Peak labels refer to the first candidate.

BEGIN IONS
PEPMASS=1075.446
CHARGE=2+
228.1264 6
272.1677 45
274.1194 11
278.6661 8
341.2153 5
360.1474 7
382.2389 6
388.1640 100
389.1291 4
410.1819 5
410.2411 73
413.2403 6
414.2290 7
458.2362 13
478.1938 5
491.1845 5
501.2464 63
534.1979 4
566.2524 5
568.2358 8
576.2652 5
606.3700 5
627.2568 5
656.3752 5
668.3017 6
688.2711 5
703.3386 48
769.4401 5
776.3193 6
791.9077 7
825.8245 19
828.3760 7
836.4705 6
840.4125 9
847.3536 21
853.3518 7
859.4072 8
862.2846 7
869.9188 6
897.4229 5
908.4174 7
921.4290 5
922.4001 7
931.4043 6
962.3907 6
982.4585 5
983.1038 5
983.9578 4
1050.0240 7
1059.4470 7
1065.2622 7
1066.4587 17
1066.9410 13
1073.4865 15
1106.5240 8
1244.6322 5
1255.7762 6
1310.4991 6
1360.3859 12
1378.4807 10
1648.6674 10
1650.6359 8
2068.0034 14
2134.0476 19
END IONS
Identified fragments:
272.1677  y2+ +PR
458.2362  y4+ +AD
1310.4991  y11+
388.1640  b3+ +VQC[Carbamidomethyl]
501.2464  b4+ +I
840.4125  b8+
1066.4587  prec-H2O++
1066.9410  prec-NH3++
Call: VQC[Carbamidomethyl]IPGNASC[Carbamidomethyl]C[Carbamidomethyl]DC[Carbamidomethyl]GLADPR 0.90
Modifications: carbamidomethylation on C3, carbamidomethylation on C10, carbamidomethylation on C11 and carbamidomethylation on C13
Elemental formula: C83H136N28O31S4
Explained intensity: 34%
Backbone bonds with an ion: 5 of 18
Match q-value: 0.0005
From protein: Arf-GAP with coiled-coil, ANK repeat and PH domain-containing protein 2 (ACAP2, Q15057)
Position in protein: 405-423
Precursor neutral mass: 2148.877 Da
Order not shown by the fragments: V1-C3, P5-A8, S9-L15, A16-D17, P18-R19

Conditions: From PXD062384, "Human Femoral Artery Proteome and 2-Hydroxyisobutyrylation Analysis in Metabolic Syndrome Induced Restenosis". The sample under study is from Homo sapiens. The protease used was trypsin. MS instrument: timsTOF Pro. Where isotope peaks gave a fragment's charge, it was converted to its singly charged m/z.